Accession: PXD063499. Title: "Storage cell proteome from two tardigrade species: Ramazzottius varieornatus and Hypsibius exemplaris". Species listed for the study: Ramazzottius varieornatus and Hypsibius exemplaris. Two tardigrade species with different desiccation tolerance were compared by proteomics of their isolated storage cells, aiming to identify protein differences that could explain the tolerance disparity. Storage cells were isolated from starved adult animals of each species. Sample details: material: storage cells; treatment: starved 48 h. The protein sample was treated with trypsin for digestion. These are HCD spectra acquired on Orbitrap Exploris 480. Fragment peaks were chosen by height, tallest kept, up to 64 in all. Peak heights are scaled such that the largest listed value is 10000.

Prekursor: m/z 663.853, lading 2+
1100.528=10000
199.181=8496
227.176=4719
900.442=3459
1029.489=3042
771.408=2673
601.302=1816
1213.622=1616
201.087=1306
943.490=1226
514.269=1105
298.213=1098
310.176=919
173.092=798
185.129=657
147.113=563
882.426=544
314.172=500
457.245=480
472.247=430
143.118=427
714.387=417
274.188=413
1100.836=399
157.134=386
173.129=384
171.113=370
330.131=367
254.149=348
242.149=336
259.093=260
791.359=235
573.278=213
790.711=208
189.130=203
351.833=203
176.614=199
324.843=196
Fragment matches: 147.11 (y1); 310.18 (y2); 457.25 (y3); 514.27 (y4); 601.30 (y5); 714.39 (y6); 771.41 (y7); 900.44 (y8); 1029.49 (y9); 1100.53 (y10); 1213.62 (y11); 227.18 (b2); 298.21 (b3); 882.43 (y8-H2O); 199.18 (a2); 143.12 (internal GL-CO); 157.13 (internal LA-CO); 171.11 (internal GL); 173.09 (internal AE-CO); 185.13 (internal LA); 201.09 (internal AE); 259.09 (internal EE); 314.17 (internal LAE); 330.13 (internal AEE)
Best candidate: ILAEEGLSGFYK
Confidence: confident
Alternative assignments: nothing close
Elemental formula: C62H95N13O19; Share of listed intensity explained: 90%; Cleavages seen: 11 of 11; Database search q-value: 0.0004; Organism: Hypsibius exemplaris; Order taken from the database: none